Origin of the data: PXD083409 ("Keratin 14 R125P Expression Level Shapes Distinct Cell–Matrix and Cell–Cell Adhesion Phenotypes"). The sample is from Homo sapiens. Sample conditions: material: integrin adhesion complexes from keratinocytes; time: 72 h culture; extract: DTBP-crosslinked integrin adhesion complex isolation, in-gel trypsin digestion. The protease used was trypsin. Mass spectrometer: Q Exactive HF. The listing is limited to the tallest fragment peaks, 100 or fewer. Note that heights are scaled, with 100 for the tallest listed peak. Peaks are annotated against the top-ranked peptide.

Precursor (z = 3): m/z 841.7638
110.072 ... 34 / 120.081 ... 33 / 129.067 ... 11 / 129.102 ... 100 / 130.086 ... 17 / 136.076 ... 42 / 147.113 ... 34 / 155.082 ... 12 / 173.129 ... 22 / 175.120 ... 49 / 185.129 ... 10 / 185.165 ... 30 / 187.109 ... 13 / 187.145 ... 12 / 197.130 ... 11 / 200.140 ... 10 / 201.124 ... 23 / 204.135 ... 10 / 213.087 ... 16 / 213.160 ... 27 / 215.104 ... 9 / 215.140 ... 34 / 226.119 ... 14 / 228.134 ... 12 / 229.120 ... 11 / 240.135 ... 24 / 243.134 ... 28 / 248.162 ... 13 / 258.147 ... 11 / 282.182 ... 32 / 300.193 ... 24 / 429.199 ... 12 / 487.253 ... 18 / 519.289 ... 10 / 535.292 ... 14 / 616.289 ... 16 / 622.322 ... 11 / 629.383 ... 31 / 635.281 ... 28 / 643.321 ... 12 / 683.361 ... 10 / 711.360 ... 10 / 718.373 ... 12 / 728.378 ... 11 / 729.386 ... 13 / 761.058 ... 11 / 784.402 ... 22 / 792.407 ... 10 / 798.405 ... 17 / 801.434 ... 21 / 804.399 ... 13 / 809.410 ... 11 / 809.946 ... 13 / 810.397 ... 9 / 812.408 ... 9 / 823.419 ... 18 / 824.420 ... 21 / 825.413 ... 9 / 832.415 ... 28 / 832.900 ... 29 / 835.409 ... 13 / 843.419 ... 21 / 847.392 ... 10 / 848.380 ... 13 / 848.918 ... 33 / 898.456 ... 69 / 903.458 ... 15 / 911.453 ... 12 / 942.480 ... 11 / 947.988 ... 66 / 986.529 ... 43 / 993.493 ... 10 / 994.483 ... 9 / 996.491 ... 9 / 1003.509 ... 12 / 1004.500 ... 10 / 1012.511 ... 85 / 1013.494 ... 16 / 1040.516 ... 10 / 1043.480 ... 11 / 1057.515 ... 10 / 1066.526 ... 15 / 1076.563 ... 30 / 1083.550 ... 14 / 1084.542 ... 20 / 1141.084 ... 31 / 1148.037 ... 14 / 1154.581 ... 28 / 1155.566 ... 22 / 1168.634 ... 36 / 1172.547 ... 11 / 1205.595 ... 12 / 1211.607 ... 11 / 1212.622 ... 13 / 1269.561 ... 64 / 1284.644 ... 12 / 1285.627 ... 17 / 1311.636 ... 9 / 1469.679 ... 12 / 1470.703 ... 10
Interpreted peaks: {"175.12": "y1+", "519.29": "y5+", "986.53": "y9+", "784.40": "y13++", "848.92": "y14++", "898.46": "y15++", "947.99": "y16++", "1012.51": "y17++", "1076.56": "y18++", "1141.08": "y19++", "761.06": "y19+++", "1205.60": "y20++", "243.13": "b2+", "728.38": "b6+", "1083.55": "y10-H2O+", "1084.54": "y10-NH3+", "1003.51": "y17-H2O++", "711.36": "b6-NH3+", "994.48": "b16-NH3++", "1066.53": "b18-NH3++", "215.14": "a2+", "240.14": "internal GSL-H2O", "258.15": "internal GSL", "120.08": "immonium F", "136.08": "immonium Y"}
Peptide: LEEKEVVEFYRDPQLEGSLSR 0.99
Chemical formula: C111H175N29O38
Monoisotopic mass: 2522.2653 Da
Precursor mass error: +1.7 ppm
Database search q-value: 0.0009
Precursor neutral mass: 2522.270 Da
Order taken from the database: F9-D12, P13-E16, G17-S20